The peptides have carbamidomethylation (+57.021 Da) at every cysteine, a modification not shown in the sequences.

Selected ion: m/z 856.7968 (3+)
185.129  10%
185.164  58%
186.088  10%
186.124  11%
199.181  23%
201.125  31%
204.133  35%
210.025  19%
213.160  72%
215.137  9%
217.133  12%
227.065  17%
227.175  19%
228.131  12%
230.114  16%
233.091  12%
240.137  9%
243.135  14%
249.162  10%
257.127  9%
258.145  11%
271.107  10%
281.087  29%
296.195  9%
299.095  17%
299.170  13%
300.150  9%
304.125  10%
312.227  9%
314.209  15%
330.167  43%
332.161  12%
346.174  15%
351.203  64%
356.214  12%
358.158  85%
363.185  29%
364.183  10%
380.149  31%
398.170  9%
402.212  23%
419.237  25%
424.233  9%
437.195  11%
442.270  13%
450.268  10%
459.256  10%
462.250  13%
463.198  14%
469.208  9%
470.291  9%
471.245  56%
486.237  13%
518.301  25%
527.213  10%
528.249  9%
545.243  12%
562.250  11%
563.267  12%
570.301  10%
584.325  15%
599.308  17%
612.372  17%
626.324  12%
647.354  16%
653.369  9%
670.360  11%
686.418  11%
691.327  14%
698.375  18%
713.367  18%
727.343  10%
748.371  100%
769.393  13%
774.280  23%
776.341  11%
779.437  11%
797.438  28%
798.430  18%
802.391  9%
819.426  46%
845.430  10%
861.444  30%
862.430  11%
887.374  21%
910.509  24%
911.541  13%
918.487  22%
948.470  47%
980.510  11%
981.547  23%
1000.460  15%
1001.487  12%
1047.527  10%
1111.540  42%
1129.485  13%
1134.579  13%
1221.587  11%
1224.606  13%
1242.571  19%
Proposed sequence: VLVTGAAGQIAYSLLYSIGN[Ammonia-loss]GSVFGK 70% or other 30%
Observed mass: 2567.369 Da
Peak annotations:
a2 185.164
y2-18 186.124
y2 204.133
b2 213.160
internal-TGA 230.114
internal-VTG 258.145
internal-LVT-18 296.195
internal-GN[Ammonia-loss]GS 299.095
internal-GQI 299.170
b3 312.227
internal-LVT 314.209
y7^2 346.174
y3 351.203
internal-YSL 364.183
y4 450.268
b5 470.291
b7 612.372
y7 691.327
y8 748.371
b9-18 779.437
b9 797.438
y9 861.444
y10 948.470
y11 1111.540
y12 1224.606

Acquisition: Sample: Mus musculus. The study asks how diabetes changes the retinal proteome and O-glycoproteome in mice. Retinas from streptozotocin-induced diabetic and vehicle-treated control mice were taken 12 weeks after injection and analysed by global GeLC-MS/MS proteomics, with a separate O-glycan enriched workflow. Recorded for this sample: strain: C57BL/6J; material: retina; extract: global proteome (no glycan enrichment). The protease used was trypsin. MS instrument: LTQ Orbitrap Velos | fragmentation: HCD.